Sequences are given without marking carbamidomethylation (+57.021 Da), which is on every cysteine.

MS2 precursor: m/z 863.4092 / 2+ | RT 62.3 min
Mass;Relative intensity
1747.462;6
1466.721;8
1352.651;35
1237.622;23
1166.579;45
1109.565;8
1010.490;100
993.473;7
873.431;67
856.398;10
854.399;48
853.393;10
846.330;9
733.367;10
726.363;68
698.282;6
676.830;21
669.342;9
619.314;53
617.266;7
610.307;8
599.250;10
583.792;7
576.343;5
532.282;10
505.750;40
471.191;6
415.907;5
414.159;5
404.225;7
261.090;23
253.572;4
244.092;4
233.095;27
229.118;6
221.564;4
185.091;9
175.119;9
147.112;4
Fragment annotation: [(175.119, "y1 +R"), (404.225, "y3 +TQ"), (532.282, "y4 +Q"), (669.342, "y5 +H"), (726.363, "y6 +G"), (873.431, "y7 +F"), (1010.490, "y8 +H"), (505.750, "y8²⁺"), (1109.565, "y9 +V"), (1166.579, "y10 +G"), (583.792, "y10²⁺"), (1237.622, "y11 +A"), (619.314, "y11²⁺"), (1352.651, "y12 +D"), (676.830, "y12²⁺"), (733.367, "y13²⁺ +L"), (261.090, "b2 +EM"), (853.393, "b8"), (856.398, "y7-NH3"), (993.473, "y8-NH3"), (610.307, "y11-H2O²⁺"), (471.191, "b4-H2O"), (599.250, "b6-H2O"), (233.095, "a2"), (854.399, "prec-H2O²⁺"), (229.118, "int(LD)"), (244.092, "int(DAG)")]
Best hit: EMLDAGVHFGHQTQR
Probability correct: 0.99
Calculated monoisotopic mass: 1724.8053 Da; Precursor error: -0.8 ppm; Intensity explained: 90%; Backbone bonds with an ion: 12 of 14; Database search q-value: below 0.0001; Protein: Small ribosomal subunit protein uS2 (rpsB, Q6MGY6); Taxon: Bdellovibrio bacteriovorus; Stretches of unproven order: E1-M2, T13-Q14

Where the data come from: Experimental condition: organism: Bdellovibrio bacteriovorus; material: cells; extract: whole cell extract; method: Q Exactive, HCD, 120 min gradient. Digestion enzyme: trypsin. The spectra were recorded with HCD fragmentation.